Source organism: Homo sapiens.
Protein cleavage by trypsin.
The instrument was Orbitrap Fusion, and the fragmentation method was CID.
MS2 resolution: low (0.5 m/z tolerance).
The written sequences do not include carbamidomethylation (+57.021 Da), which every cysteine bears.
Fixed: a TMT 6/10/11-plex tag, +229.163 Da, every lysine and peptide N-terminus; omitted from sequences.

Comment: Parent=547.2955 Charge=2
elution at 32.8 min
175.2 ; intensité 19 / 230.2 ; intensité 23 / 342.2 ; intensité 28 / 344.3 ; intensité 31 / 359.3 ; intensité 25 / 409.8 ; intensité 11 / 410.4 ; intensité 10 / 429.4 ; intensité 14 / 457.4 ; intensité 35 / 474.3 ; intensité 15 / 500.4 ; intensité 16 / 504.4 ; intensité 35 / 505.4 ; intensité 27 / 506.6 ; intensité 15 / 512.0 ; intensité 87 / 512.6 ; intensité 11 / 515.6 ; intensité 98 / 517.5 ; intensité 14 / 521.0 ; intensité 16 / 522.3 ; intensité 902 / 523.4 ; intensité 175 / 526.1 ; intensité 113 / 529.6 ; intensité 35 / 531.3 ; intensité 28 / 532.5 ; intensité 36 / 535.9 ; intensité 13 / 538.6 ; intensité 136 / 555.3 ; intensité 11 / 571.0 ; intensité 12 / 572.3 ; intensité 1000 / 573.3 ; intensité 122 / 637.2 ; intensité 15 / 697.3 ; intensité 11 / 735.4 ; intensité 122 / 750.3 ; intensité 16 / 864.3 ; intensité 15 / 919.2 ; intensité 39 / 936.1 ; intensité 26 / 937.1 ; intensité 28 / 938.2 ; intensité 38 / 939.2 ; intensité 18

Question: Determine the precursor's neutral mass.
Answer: 1092.576 Da, calculated as (m/z − 1.00728) × 2.

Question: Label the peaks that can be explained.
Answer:
y1: 175.2
y3-NH3: 342.2
b1: 344.3
y3: 359.3
b2: 457.4
y4-H2O: 504.4
y4: 522.3
y4 13C: 523.4
precursor-H2O 2+: 538.6
b3: 572.3
b3 13C: 573.3
b4: 735.4

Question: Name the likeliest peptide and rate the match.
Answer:
* NLDYPSR, confident

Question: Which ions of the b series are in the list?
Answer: b1, b2, b3 and b4.

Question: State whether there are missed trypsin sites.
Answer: No, none.